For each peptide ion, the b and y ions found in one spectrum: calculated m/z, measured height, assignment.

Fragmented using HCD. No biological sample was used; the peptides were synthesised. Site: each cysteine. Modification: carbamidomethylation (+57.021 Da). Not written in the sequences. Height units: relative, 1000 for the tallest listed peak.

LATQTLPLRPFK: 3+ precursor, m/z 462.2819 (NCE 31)
```text
1099.6622|20 (y9)
971.6036|260 (y8)
870.5560|140 (y7)
757.4719|1000 (y6)
660.4191|50 (y5)
636.3771|180 (y11(2+))
628.3665|40 (b6)
600.8586|250 (y10(2+))
550.3348|90 (y9(2+))
547.3351|50 (y4)
515.2824|30 (b5)
486.3055|110 (y8(2+))
435.7816|60 (y7(2+))
391.2340|70 (y3)
379.2396|390 (y6(2+))
294.1812|20 (y2)
286.1761|30 (b3)
185.1284|280 (b2)
147.1128|130 (y1)
```

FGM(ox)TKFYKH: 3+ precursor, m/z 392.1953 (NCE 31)
```text
823.4461|50 (y6)
722.3984|40 (y5)
594.3035|90 (y4)
581.2752|40 (b5)
514.2551|270 (y8(2+))
510.2546|20 (b8(2+))
485.7444|30 (y7(2+))
447.2350|60 (y3)
412.2267|40 (y6(2+))
361.7029|20 (y5(2+))
352.1326|10 (b3)
297.6554|20 (y4(2+))
284.1717|50 (y2)
205.0972|40 (b2)
156.0768|1000 (y1)
```

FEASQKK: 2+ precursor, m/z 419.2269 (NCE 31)
```text
690.3781|440 (y6)
561.3355|1000 (y5)
490.2984|160 (y4)
345.6927|80 (y6(2+))
277.1183|470 (b2)
275.2078|90 (y2)
147.1128|170 (y1)
```

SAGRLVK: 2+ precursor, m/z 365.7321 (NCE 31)
```text
643.4250|370 (y6)
584.3515|420 (b6)
572.3879|1000 (y5)
485.2831|460 (b5)
372.1990|360 (b4)
322.2161|220 (y6(2+))
286.6976|30 (y5(2+))
246.1812|90 (y2)
243.1452|50 (b5(2+))
186.6031|20 (b4(2+))
159.0764|280 (b2)
147.1128|590 (y1)
```

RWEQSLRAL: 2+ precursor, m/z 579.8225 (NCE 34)
```text
1002.5367|880 (y8)
816.4574|490 (y7)
800.4050|430 (b6)
600.2889|270 (b4)
559.3562|150 (y5)
514.2752|140 (b8(2+))
478.7567|1000 (b7(2+))
472.3242|60 (y4)
472.2303|360 (b3)
359.2401|90 (y3)
344.1641|50 (b5(2+))
343.1877|90 (b2)
203.1390|230 (y2)
132.1019|340 (y1)
```

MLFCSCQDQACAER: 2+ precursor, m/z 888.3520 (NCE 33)
```text
1531.5723|237 (y12)
1384.5039|487 (y11)
1224.4731|934 (y10)
1137.4412|408 (y9)
977.4105|342 (y8)
849.3519|500 (y7)
766.2898|39 (y12(2+))
734.3250|619 (y6)
692.7556|53 (y11(2+))
612.7402|13 (y10(2+))
606.2664|500 (y5)
569.2242|26 (y9(2+))
552.2309|39 (b4)
535.2293|526 (y4)
392.2002|276 (b3)
375.1987|382 (y3)
304.1616|197 (y2)
245.1318|1000 (b2)
175.1190|487 (y1)
```

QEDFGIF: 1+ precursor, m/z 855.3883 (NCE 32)
```text
690.3093|318 (b6)
577.2253|529 (b5)
373.1354|1000 (b3)
258.1085|541 (b2)
```

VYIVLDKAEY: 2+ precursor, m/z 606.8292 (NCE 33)
```text
1113.5826|40 (y9)
950.5193|250 (y8)
902.5346|40 (b8)
837.4352|460 (y7)
738.3668|420 (y6)
625.2828|250 (y5)
557.2950|170 (y9(2+))
510.2558|150 (y4)
475.2915|70 (b4)
376.2231|330 (b3)
263.1390|1000 (b2)
182.0812|340 (y1)
```